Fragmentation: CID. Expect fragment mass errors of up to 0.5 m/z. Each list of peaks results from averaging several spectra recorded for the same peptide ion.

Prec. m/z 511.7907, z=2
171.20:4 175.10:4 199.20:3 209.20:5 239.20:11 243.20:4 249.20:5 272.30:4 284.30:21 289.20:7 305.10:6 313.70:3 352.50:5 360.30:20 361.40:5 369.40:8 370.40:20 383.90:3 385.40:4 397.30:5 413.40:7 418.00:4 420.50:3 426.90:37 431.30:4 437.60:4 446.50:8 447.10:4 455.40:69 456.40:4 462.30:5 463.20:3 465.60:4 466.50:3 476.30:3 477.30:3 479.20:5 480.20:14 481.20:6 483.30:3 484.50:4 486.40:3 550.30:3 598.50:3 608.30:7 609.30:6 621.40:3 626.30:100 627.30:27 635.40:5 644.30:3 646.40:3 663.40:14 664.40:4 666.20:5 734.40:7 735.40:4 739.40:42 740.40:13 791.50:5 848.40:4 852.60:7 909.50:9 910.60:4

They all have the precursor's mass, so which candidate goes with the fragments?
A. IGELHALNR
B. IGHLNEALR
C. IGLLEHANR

Answer: C
Tally of matched b and y ions: 12 for A, 9 for B and 18 for C.

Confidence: very strong
Ion assignments: 175.10 y1, 289.20 y2, 360.30 y3, 626.30 y5, 739.40 y6, 370.40 y6++, 426.90 y7++, 909.50 y8, 455.40 y8++, 171.20 b2, 284.30 b3, 397.30 b4, 663.40 b6, 734.40 b7, 848.40 b8, 480.20 y4-NH3, 608.30 y5-H2O, 369.40 a4, 635.40 a6, 361.40 y3 iso1, 627.30 y5 iso1, 664.40 b6 iso1, 735.40 b7 iso1, 740.40 y6 iso1, 910.60 y8 iso1